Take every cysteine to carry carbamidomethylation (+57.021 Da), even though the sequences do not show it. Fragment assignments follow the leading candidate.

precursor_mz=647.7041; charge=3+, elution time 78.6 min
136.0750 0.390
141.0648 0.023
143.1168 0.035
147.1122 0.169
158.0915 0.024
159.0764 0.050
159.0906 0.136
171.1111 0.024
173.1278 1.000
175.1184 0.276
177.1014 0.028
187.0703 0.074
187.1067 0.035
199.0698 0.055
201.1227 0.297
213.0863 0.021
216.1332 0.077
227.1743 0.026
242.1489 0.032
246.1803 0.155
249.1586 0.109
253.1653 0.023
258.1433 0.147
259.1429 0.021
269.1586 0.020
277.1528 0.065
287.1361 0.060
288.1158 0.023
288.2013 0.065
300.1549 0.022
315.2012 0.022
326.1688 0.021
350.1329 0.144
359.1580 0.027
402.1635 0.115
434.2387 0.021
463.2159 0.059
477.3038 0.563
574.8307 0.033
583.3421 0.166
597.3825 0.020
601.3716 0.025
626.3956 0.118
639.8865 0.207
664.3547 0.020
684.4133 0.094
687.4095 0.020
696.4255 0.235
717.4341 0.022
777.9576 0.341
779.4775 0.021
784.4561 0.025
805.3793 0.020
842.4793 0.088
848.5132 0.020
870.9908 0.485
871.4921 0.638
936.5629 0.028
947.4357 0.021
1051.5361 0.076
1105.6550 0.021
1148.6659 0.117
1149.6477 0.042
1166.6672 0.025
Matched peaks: y1 +R (175.1184); y2 +I (288.2013); y5 +PWL (684.4133); y7^2+ +LR (477.3038); y9^2+ +PD (583.3421); y10^2+ +L (639.8865); y11^2+ +I (696.4255); y12^2+ +Y (777.9576); y13^2+ +E (842.4793); y14^2+ +G (870.9908); b2 +SL (201.1227); b3 +G (258.1433); y1-NH3 (158.0915); y9-NH3^2+ (574.8307); a2 (173.1278); int LG-CO (143.1168); int GE-CO (159.0764); int LG (171.1111); int GE (187.0703); int PD (213.0863); int IL (227.1743); int YI-CO (249.1586); int YI (277.1528); int LGE (300.1549); int LPD (326.1688); int GEY (350.1329); int LGEY (463.2159); imm Y (136.0750); imm W (159.0906); y14^2+ isotope (871.4921)
Interpretation: SLGEYILPDLRPWLIR (confidence 99%)
Mods: none | Elemental formula: C92H145N23O23 | Theoretical neutral mass: 1940.0884 Da | Error: +1.1 ppm | Source protein: Stalled ribosome sensor GCN1-like HEAT repeats region domain-containing protein (PTTT1_LOCUS16449, A0A8J9T3B6) | Residues: 44-59

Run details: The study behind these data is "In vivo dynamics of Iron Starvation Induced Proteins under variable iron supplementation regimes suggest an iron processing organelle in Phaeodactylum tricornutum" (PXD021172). Sample origin: Phaeodactylum tricornutum. Conditions of this sample: material: cells. The proteins underwent trypsin digestion. MS instrument: Q Exactive Plus.